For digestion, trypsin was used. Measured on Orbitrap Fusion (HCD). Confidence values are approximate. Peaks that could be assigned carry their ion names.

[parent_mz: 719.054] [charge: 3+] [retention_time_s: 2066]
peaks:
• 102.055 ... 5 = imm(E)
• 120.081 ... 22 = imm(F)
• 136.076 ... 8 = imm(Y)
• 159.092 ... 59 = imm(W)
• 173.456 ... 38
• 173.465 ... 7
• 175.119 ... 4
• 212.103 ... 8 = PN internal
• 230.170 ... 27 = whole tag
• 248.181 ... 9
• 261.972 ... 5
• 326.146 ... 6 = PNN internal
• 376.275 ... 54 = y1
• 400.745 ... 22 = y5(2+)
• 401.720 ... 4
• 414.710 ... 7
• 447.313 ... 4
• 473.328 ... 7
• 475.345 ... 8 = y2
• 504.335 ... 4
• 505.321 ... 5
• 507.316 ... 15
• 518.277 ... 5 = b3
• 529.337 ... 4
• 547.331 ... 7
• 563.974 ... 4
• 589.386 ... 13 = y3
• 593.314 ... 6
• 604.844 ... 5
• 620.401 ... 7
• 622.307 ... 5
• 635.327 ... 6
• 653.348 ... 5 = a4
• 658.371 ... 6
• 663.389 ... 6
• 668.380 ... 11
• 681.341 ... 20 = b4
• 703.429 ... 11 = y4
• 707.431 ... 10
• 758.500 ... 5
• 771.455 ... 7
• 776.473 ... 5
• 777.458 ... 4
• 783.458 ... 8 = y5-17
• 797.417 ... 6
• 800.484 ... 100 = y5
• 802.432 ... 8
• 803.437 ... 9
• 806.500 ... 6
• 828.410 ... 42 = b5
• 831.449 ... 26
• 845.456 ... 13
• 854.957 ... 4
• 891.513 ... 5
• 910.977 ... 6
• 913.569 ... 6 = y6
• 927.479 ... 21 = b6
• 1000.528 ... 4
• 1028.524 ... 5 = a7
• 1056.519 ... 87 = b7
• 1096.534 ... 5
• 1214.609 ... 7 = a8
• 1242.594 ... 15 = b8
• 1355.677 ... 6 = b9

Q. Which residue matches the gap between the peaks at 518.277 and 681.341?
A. The two peaks differ by 163.064; this matches tyrosine (Y), residue mass 163.063.

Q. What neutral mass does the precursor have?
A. Mass (neutral) 2154.140 Da, computed as (m/z − 1.00728) × 3.

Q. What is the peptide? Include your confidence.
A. [TMT6plex]-NSSYFVEWIPNNVK[TMT6plex]
ID confidence: fairly confident

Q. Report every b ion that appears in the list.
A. b3, b4, b5, b6, b7, b8 and b9.

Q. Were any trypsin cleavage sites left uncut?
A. No missed sites.

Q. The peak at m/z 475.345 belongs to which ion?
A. m/z 475.345 is due to y2, that is, the last 2 residues (VK), charge 1+.